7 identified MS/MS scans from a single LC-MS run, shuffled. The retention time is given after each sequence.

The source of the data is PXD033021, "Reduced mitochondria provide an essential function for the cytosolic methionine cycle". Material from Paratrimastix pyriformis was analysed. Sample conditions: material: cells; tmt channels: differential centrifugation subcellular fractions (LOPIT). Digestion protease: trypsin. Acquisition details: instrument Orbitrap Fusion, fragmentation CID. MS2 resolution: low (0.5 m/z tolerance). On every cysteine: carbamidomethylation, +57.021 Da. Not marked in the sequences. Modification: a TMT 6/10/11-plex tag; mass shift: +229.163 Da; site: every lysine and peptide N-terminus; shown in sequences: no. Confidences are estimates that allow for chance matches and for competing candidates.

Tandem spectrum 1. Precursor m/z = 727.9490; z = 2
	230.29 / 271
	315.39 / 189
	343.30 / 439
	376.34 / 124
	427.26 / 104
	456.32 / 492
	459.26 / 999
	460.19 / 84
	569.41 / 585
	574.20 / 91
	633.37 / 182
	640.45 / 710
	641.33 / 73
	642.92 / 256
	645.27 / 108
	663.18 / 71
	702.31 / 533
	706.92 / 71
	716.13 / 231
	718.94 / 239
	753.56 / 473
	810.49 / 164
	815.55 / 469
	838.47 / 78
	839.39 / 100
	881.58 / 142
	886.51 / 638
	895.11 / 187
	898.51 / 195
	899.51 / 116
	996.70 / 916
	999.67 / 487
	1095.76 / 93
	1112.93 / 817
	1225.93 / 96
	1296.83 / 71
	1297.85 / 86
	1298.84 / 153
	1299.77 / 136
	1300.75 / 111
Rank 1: ILLALGADVNAR (very high, 99%)
Peak labels: a_1 (315.39), b_1 (343.30), b_2 (456.32), y_4 (459.26), y_4 isotope (460.19), b_3 (569.41), y_5 (574.20), b_4 (640.45), b_4 isotope (641.33), y_6 (645.27), y_7 (702.31), p-H2O++ (718.94), b_5 (753.56), b_6 (810.49), y_8 (815.55), b_7 (881.58), y_9 (886.51), b_8 (996.70), y_10 (999.67), b_9 (1095.76)
Elution time: 127.4 minutes

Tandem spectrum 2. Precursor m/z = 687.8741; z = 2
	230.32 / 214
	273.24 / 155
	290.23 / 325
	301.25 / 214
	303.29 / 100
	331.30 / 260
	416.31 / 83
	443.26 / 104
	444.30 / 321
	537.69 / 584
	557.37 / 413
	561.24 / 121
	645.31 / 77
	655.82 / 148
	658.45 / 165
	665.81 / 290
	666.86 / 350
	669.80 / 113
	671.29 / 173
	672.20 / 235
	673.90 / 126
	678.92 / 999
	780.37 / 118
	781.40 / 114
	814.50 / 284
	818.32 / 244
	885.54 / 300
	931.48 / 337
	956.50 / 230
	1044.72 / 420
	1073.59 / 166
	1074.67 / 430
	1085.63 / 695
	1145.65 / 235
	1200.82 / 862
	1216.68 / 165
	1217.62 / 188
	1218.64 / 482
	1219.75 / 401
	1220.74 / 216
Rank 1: TLLEQAAEDR (very high, 99%)
Peak labels: y_2 (290.23), a_1 (303.29), b_1 (331.30), a_2 (416.31), b_2 (444.30), b_3 (557.37), y_5 (561.24), a_4 (658.45), y_6-H2O (671.29), p-H2O++ (678.92), b_5 (814.50), y_7 (818.32), b_6 (885.54), y_8 (931.48), b_7 (956.50), y_9 (1044.72), b_8 (1085.63)
Elution time: 79.2 minutes

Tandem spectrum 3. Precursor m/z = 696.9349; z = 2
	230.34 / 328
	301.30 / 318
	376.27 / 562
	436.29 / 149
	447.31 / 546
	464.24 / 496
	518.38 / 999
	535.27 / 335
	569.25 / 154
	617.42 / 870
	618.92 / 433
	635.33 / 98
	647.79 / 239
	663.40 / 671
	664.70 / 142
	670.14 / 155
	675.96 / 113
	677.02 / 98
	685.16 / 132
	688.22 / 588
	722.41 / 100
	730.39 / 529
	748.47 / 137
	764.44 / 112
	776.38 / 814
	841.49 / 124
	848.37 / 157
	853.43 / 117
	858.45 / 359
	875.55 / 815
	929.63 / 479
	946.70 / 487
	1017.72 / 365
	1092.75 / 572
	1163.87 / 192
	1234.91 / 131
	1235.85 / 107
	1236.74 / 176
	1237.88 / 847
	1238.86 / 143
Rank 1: AYAQLVAAK (very high, 99%)
Peak labels: b_1 (301.30), y_1 (376.27), a_2 (436.29), y_2 (447.31), b_2 (464.24), y_3 (518.38), b_3 (535.27), y_4 (617.42), a_4 (635.33), b_4 (663.40), p-H2O++ (688.22), y_5 (730.39), a_5 (748.47), b_5 (776.38), y_6-NH3 (841.49), y_6 (858.45), b_6 (875.55), y_7 (929.63), b_7 (946.70), b_8 (1017.72), y_8 (1092.75)
Elution time: 89.3 minutes

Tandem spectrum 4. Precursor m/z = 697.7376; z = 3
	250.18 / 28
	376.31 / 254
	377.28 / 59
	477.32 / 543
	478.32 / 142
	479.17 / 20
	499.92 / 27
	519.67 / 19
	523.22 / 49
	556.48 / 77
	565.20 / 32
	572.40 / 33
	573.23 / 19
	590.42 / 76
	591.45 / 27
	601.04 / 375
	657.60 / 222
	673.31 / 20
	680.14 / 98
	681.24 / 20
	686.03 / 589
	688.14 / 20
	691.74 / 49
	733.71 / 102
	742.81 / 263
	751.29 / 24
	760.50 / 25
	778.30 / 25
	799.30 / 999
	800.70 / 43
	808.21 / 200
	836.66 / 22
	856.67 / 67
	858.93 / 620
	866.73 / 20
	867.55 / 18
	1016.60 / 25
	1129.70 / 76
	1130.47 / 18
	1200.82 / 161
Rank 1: LDDDQLSLALSTLTK (very high, 99%)
Peak labels: y_1 (376.31), y_1 isotope (377.28), y_2 (477.32), y_2 isotope (478.32), b_7-H2O++ (499.92), y_3-H2O (572.40), y_3 (590.42), y_3 isotope (591.45), b_9++ (601.04), b_10++ (657.60), b_13-H2O++ or b_5-NH3 (799.30), b_13++ (808.21), b_14++ (858.93), b_7 (1016.60), b_8 (1129.70), b_9 (1200.82)
Elution time: 153.7 minutes

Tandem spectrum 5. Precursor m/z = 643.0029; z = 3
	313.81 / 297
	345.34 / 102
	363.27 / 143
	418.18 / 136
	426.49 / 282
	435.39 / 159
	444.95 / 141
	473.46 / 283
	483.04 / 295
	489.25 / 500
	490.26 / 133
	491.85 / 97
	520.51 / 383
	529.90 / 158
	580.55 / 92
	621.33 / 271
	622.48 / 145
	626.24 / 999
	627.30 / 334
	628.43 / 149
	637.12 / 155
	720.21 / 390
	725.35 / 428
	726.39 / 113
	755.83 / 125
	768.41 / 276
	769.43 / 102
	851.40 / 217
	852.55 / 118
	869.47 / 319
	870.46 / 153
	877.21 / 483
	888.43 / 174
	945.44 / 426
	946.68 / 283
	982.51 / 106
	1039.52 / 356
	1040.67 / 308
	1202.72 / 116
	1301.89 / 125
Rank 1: DLYFTLGYVHAQDR (very high, 99%)
Peak labels: y_5++ (313.81), y_6++ (363.27), y_3 (418.18), b_5++ (435.39), y_7++ (444.95), y_8++ (473.46), y_4 (489.25), y_4 isotope (490.26), b_6++ (491.85), b_7++ (520.51), y_9++ (529.90), y_10++ (580.55), b_3 (621.33), b_3 isotope (622.48), y_5 (626.24), y_5 isotope (627.30), p-H2O+++ (637.12), b_10++ (720.21), y_6 (725.35), y_6 isotope (726.39), b_11++ (755.83), b_4 (768.41), b_4 isotope (769.43), b_5-H2O (851.40), b_5-H2O isotope (852.55), b_5 (869.47), b_5 isotope (870.46), b_13++ (877.21), y_7 (888.43), y_8 (945.44), b_6 (982.51), b_7 (1039.52), b_8 (1202.72)
Elution time: 108.9 minutes

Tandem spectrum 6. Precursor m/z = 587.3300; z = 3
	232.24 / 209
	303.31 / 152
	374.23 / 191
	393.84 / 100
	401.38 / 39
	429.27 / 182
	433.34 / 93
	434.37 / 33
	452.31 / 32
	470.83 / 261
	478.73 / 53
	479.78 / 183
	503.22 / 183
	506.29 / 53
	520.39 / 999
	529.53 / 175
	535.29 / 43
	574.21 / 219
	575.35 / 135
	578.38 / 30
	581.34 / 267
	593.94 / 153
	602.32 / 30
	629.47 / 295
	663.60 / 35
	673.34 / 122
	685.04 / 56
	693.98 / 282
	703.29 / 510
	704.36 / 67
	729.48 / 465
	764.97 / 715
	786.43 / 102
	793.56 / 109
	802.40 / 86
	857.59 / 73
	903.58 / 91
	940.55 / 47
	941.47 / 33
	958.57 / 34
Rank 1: LTSAAIATVEAEAAGR (very high, 99%)
Peak labels: y_2 (232.24), y_4 (374.23), b_6++ (393.84), b_7++ (429.27), y_9++ (452.31), b_8-H2O++ (470.83), y_10-H2O++ (478.73), b_8++ (479.78), y_5 (503.22), b_9-H2O++ (520.39), b_9++ (529.53), y_11-H2O++ (535.29), y_6 (574.21), p-H2O+++ (581.34), b_10++ (593.94), b_4 (602.32), b_11++ (629.47), b_5 (673.34), b_12-H2O++ (685.04), b_12++ (693.98), y_7 (703.29), y_7 isotope (704.36), b_13++ (729.48), b_14++ (764.97), b_6 (786.43), b_15++ (793.56), y_8 (802.40), b_7 (857.59), y_9 (903.58), b_8-H2O (940.55), b_8-H2O isotope (941.47), b_8 (958.57)
Elution time: 118.3 minutes

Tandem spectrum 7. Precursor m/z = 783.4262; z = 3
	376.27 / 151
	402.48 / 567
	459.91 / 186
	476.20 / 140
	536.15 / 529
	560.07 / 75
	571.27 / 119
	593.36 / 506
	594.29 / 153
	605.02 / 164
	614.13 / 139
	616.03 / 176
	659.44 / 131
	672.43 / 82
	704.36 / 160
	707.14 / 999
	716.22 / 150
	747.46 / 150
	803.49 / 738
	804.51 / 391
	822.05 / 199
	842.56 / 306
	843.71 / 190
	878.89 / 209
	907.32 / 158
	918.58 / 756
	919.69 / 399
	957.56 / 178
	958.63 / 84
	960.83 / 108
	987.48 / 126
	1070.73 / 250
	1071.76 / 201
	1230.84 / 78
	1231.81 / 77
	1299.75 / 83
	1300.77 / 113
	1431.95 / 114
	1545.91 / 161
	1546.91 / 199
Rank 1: LDLTGIDICSIDPLGCK (very high, 99%)
Peak labels: y_1 (376.27), y_5++ (402.48), y_6++ (459.91), b_8++ or y_2 (536.15), y_8++ (560.07), b_3 (571.27), y_3 (593.36), y_3 isotope (594.29), b_9++ (616.03), b_10++ (659.44), b_4 (672.43), b_11-H2O++ (707.14), b_11++ (716.22), y_5 (803.49), y_5 isotope (804.51), b_13++ (822.05), b_6 (842.56), b_6 isotope (843.71), b_14++ (878.89), b_15++ (907.32), y_6 (918.58), y_6 isotope (919.69), b_7 (957.56), b_7 isotope (958.63), b_16++ (987.48), b_8 (1070.73), b_8 isotope (1071.76), b_9 (1230.84), b_10-H2O (1299.75), b_12 (1545.91)
Elution time: 160.4 minutes